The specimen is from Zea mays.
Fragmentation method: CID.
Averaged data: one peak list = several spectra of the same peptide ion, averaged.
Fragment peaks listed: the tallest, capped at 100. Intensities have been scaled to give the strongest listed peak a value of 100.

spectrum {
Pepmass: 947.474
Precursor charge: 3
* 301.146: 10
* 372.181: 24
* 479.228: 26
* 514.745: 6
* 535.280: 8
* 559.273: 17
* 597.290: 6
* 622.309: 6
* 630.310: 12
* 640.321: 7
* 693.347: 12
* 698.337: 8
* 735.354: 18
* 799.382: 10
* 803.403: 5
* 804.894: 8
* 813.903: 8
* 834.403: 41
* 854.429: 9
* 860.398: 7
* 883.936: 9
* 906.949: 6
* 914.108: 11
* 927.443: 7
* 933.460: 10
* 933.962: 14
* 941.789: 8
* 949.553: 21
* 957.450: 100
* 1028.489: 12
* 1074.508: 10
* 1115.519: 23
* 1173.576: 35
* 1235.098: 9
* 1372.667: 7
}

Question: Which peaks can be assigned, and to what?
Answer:
301.146: b3
372.181: b4
479.228: y9 2+
514.745: y10 2+
559.273: y5
597.290: b6
630.310: y6
698.337: b7
735.354: y15 2+
799.382: b8
834.403: y17 2+
860.398: y8
883.936: y18 2+
927.443: b9
941.789: p-NH3 3+
957.450: y9
1028.489: y10
1074.508: b10
1115.519: y11
1173.576: b11
1235.098: y24 2+

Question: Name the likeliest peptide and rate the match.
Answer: SNVAPQTTQFVPTPASVSAPTEAPASER - confident, 99%

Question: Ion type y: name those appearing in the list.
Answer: y5, y6, y8, y9, y10, y11, y15, y17, y18 and y24.